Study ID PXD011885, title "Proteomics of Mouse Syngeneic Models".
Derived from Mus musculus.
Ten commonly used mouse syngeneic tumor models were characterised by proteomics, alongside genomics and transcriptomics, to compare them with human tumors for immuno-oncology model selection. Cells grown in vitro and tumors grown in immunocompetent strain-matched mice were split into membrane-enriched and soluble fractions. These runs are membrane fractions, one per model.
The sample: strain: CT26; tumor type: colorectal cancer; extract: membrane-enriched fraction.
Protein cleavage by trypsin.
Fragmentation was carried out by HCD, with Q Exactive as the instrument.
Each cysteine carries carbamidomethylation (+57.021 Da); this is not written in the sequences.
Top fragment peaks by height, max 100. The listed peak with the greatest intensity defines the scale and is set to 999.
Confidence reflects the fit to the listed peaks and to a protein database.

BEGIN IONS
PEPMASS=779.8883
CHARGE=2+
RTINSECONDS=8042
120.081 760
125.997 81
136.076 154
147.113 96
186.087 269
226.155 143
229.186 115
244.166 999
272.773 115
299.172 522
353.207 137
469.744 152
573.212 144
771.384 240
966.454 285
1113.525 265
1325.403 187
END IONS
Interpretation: QGLFFDMEAYLPK
Match probability: 99%
Molecular formula: C74H107N15O20S; Mass error: +5.3 ppm; Cleavages seen: 6 of 12; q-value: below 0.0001; Protein match: Transmembrane protein 120A (Tmem120a, Q8C1E7); Residues the ladder does not order: Q1-G2, D6-L11
What each peak is:
| m/z | ion |
|---|---|
| 147.113 | y1 +K |
| 244.166 | y2 +P |
| 966.454 | y8 |
| 1113.525 | y9 +F |
| 186.087 | b2 +QG |
| 299.172 | b3 +L |
| 226.155 | y2-H2O |
| 120.081 | Imm-F |
| 136.076 | Imm-Y |